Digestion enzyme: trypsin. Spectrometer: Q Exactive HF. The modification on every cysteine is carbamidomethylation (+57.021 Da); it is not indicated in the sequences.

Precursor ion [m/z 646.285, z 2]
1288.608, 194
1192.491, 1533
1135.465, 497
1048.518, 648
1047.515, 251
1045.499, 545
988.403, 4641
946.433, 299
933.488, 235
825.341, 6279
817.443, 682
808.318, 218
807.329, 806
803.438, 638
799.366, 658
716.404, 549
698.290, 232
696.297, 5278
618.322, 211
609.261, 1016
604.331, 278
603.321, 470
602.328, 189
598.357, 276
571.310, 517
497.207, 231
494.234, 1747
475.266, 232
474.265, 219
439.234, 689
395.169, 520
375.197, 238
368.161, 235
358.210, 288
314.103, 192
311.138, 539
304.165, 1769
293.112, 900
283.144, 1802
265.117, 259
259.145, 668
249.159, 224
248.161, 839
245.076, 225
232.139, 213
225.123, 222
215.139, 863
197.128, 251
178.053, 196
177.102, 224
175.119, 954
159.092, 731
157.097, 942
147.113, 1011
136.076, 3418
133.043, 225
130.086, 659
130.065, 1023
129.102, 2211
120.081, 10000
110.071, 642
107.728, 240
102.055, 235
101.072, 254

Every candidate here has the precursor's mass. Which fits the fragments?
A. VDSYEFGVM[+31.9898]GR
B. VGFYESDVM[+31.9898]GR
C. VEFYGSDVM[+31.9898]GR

Option B: VGFYESDVM[+31.9898]GR.

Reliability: 0.90
Peak assignments:
imm E 102.06
imm F 120.08
a2 129.10
imm Y 136.08
b2 157.10
y1 175.12
y2 232.14
int. YE-CO 265.12
int. FY-CO 283.14
int. YE 293.11
b3 304.17
int. FY 311.14
int. GFY 368.16
y3 395.17
y4 494.23
y5 609.26
y6 696.30
y7-H2O 807.33
y7-NH3 808.32
y7 825.34
y8 988.40
y9 1135.47
y10 1192.49